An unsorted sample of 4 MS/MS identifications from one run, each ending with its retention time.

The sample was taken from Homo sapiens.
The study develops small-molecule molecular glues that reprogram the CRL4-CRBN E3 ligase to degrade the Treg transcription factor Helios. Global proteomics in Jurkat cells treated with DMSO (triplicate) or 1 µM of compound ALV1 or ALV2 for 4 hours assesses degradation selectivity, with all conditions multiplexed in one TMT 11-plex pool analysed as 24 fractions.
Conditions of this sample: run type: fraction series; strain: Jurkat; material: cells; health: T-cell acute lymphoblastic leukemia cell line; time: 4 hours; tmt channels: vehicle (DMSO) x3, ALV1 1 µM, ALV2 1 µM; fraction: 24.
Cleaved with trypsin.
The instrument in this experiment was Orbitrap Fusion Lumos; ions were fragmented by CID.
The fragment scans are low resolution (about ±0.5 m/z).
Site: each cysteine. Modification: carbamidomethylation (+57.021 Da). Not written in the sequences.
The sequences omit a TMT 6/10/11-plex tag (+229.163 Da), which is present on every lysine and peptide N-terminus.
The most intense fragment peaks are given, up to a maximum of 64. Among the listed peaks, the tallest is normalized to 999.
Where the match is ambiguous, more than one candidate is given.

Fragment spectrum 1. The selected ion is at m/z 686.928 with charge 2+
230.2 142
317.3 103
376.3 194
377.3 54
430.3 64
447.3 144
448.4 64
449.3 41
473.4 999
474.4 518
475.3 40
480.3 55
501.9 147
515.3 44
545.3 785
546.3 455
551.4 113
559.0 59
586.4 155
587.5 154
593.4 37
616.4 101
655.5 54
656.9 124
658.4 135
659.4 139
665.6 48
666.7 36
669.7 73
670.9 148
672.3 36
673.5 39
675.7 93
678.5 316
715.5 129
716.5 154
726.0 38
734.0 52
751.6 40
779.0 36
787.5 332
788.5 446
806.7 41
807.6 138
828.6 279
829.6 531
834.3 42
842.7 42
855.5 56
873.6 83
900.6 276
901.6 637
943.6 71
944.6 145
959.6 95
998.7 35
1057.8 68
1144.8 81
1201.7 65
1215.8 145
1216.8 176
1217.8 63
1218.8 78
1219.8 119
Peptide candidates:
- SLDIEIPK (99%)
Matched peaks: y2 473.4, b3 545.3, b5 787.5, y5 828.6, b6 900.6, y1 376.3, y3 586.4, b4 658.4, y4 715.5, b1 317.3, y6 943.6, b2 430.3, y1 iso1 377.3
Elution time: 134.4 minutes

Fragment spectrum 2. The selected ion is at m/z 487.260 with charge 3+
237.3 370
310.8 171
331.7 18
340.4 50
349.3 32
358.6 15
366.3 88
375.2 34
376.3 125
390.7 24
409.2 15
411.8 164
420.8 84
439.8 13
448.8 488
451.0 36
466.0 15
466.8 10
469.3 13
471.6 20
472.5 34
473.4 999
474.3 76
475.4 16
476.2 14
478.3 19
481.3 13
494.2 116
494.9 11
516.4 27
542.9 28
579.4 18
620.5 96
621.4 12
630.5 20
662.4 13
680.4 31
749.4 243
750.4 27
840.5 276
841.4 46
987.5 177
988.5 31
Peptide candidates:
- YGETCFPK (99%)
Matched peaks: y2 473.4, y2++ 237.3, b5 840.5, b6 987.5, y3++ 310.8, b5-H2O++ 411.8, y1 376.3, b6++ 494.2, y3 620.5, b5++ 420.8, y2 iso1 474.3, b5 iso1 841.4, b4 680.4, b6 iso1 988.5, b7++ 542.9, y4++ 390.7, b3 579.4, y3 iso1 621.4
Elution time: 68.8 minutes

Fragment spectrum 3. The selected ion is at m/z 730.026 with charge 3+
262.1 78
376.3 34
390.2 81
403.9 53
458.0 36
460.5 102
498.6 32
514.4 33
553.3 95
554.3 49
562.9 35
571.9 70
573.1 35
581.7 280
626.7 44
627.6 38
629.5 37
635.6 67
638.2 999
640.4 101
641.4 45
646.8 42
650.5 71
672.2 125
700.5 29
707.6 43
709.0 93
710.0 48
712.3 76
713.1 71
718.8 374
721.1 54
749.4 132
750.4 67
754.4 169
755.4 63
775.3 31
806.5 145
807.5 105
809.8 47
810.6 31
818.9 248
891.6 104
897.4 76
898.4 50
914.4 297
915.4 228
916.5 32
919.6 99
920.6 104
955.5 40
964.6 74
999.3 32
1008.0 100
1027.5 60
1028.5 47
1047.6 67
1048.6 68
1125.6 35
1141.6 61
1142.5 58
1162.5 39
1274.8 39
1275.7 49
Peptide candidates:
- QYEVGLQNLCNSYQSR (99%)
Matched peaks: b9++ 638.2, y7 914.4, b8++ 581.7, b12++ 818.9, y6 754.4, b5 806.5, b4 749.4, b6++ 460.5, y5 640.4, b6 919.6, y4 553.3, b10-H2O++ 709.0, y3 390.2, y2 262.1, y7-NH3 897.4, b3 650.5, b4 iso1 750.4, b7 1047.6, y6 iso1 755.4, y9 1141.6, y8 1027.5, y7-NH3 iso1 898.4, y8 iso1 1028.5, y5 iso1 641.4, b9 1274.8, y8++ 514.4
Elution time: 97.8 minutes

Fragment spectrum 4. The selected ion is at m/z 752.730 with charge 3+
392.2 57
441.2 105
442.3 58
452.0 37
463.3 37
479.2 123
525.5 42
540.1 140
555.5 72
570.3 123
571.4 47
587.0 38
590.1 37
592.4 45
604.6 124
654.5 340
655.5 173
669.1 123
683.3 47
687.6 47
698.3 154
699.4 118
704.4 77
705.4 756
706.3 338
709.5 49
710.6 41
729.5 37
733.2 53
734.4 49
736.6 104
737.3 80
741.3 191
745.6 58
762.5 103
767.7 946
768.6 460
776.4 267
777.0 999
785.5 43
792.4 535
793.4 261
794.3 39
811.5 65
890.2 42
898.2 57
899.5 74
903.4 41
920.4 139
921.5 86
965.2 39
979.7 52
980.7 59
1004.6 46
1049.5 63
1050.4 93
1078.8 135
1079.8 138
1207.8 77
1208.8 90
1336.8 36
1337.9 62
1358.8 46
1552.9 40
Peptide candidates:
- LVLVLPDVEEQSPESCGR (99%)
Matched peaks: b5 or b12-H2O++ 767.7, y6 705.4, y7 792.4, b4 654.5, y6 iso1 706.3, b12++ 776.4, y7 iso1 793.4, b4 iso1 655.5, b8++ 540.1, y8 920.4, b8 1078.8, b9++ 604.6, y4 479.2, b10++ 669.1, y13-H2O++ 736.6, y8 iso1 921.5, b9 1207.8, b3 555.5, y9 1049.5, y13++ 745.6, y3 392.2, b11++ 733.2, b7 979.7, y9++ 525.5, y8-NH3 903.4, b10 1336.8
Elution time: 182.5 minutes